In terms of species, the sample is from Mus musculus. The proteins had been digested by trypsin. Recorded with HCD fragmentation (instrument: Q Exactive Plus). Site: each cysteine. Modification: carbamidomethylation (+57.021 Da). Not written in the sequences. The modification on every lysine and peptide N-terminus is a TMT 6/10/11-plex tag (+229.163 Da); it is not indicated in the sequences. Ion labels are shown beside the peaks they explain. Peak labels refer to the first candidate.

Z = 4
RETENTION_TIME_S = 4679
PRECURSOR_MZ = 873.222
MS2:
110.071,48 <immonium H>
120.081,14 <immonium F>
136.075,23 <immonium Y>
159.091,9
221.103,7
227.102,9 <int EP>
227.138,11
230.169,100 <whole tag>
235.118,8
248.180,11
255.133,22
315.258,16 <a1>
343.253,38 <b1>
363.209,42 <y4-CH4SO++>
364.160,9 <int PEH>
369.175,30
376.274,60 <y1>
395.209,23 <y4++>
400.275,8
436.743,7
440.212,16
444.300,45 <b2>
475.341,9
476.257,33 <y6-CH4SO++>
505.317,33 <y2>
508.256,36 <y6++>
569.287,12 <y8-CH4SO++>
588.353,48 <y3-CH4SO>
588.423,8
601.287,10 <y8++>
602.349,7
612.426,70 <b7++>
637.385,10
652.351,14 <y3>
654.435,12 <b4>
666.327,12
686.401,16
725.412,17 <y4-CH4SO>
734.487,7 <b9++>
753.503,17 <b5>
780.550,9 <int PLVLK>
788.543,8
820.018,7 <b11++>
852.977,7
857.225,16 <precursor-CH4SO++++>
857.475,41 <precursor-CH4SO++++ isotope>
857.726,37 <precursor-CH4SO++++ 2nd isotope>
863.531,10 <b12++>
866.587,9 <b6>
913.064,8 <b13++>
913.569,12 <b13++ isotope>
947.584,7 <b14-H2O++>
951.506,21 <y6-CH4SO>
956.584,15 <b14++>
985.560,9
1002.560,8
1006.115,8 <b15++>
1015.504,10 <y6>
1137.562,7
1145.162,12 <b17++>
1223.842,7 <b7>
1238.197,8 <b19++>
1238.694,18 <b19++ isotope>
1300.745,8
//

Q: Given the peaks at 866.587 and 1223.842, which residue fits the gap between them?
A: The residue mass of lysine (K) with a TMT 6/10/11-plex tag is 357.258, which matches the gap of 357.255.

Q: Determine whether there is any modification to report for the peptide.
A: Yes, record deamidation on N17 and oxidation on M23.

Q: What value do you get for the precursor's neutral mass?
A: M = (m/z − 1.00728) × 4 = 3488.859 Da.

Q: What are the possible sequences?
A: LTPLVLKPFGNSVSVYN[Deamidated]GEPEHM[Oxidation]EK (strong, 95%)

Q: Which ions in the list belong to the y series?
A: y1, y2, y3, y4, y6 and y8.

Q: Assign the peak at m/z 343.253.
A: You are looking at b1 at m/z 343.253, which corresponds to the first residue (L), charge 1+.

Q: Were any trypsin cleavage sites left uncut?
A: None.

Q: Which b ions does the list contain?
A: b1, b2, b4, b5, b6, b7, b9, b11, b12, b13, b14, b15, b17 and b19.